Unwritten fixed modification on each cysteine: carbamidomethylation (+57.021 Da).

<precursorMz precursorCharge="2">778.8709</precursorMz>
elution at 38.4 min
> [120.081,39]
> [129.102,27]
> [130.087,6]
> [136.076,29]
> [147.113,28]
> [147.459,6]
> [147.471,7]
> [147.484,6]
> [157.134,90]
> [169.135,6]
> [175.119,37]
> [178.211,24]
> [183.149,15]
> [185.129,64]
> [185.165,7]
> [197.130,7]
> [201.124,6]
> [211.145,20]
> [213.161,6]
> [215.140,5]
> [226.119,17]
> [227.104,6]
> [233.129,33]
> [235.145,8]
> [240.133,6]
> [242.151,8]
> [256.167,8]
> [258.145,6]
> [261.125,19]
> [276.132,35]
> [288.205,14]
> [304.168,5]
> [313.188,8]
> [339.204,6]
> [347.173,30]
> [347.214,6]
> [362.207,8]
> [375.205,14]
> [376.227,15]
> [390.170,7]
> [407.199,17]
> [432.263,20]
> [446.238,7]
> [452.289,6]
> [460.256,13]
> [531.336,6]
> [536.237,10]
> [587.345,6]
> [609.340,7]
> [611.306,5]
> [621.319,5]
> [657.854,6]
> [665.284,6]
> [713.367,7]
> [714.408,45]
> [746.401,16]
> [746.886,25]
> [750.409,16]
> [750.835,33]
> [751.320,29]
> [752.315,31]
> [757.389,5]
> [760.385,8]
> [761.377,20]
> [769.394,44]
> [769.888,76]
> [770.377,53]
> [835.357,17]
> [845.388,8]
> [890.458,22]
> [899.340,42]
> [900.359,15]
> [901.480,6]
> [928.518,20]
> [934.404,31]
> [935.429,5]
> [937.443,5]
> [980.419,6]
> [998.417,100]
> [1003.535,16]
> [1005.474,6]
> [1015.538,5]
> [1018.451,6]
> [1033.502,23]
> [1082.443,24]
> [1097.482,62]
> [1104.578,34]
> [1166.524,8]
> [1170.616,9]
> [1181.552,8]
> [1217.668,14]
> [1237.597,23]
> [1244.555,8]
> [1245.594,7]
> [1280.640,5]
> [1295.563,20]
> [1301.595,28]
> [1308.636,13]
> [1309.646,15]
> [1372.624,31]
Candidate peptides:
#1 AIAGFVVM[+15.9949]SEEMEK	confident
Modified residues: oxidation on M8; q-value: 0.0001; Residues the ladder does not order: A1-I2, M12-E13
Identified fragments: 147.11 [y1] | 407.20 [y3] | 536.24 [y4] | 665.28 [y5] | 752.32 [y6] | 899.34 [y7] | 998.42 [y8] | 1097.48 [y9] | 1244.56 [y10] | 1301.60 [y11] | 1372.62 [y12] | 185.13 [b2] | 256.17 [b3] | 313.19 [b4] | 460.26 [b5] | 129.10 [y1-H2O] | 130.09 [y1-NH3] | 258.15 [y2-H2O] | 390.17 [y3-NH3] | 835.36 [y7-CH4SO] | 980.42 [y8-H2O] | 1033.50 [y9-CH4SO] | 157.13 [a2] | 432.26 [a5] | 242.15 [IAG internal] | 276.13 [AGF internal] | 304.17 [GFV internal] | 375.21 [AGFV internal] | 120.08 [F immonium]
Likely also present: GAPIITLGKNWTER (2+), giving 175.12 [y1] | 226.12 [b3] | 339.20 [b4] | 452.29 [b5] | 890.46 [y7] | 1003.54 [y8] | 1104.58 [y9] | 1217.67 [y10]

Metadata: Recorded for this sample: run type: standard; material: synthetic tryptic peptide pool. MS instrument: Orbitrap Fusion ETD | fragmentation: HCD. Sample: chemically synthesised peptides.